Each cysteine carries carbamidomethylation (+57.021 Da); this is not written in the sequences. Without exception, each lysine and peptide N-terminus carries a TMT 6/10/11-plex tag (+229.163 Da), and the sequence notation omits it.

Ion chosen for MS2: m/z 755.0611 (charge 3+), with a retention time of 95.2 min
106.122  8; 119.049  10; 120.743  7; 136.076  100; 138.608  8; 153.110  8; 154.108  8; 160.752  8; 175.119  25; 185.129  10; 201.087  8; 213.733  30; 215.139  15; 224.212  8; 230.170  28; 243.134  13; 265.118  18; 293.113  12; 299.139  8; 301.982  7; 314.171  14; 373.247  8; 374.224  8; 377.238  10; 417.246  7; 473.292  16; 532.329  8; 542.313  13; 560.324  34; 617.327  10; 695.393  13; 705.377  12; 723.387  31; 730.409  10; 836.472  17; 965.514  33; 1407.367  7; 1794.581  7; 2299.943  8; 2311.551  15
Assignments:
- 175.12: y1
- 417.25: y3
- 617.33: y5
- 730.41: y6
- 374.22: b2
- 473.29: b3
- 560.32: b4
- 723.39: b5
- 836.47: b6
- 965.51: b7
- 542.31: b4-18
- 705.38: b5-18
- 532.33: a4
- 695.39: a5
- 185.13: internal-LA
- 201.09: internal-AE
- 215.14: internal-LE-28
- 243.13: internal-LE
- 265.12: internal-EY-28
- 293.11: internal-EY
- 314.17: internal-LAE
- 136.08: immonium Y
- 230.17: intact tag
Top hit: SGVSYLEYYEILAEIER (confidence 0.99)
Modifications: only the fixed ones
Chemical formula: C101[13C]4H160N21[15N]O33
Calculated mass: 2262.1623 Da
Mass error: -0.4 ppm
Intensity explained: 73%
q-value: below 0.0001
Source protein: GEO11018p1 (Dmel\CG34163, A1A6N4)
Location: 51-67
Protein's organism: Drosophila melanogaster
Measured neutral mass: 2262.161 Da

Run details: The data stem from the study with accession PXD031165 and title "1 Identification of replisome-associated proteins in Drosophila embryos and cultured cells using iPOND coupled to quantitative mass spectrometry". Taxon: Drosophila melanogaster. iPOND (isolation of proteins on nascent DNA) coupled to TMT quantitative proteomics was used to identify replication fork-associated proteins in post-MZT Drosophila embryos and cultured S2 cells. EdU pulse-labelled samples were compared with thymidine chase controls across biological replicates multiplexed in one TMT experiment per system. Sample conditions: material: whole embryos; time: 3-5 h after egg laying (post-MZT); extract: iPOND streptavidin pull-down of EdU-labelled nascent chromatin; multiplexed conditions: EdU pulse and thymidine chase replicates. The peptides come from proteins digested with trypsin. Peptides were fragmented with HCD.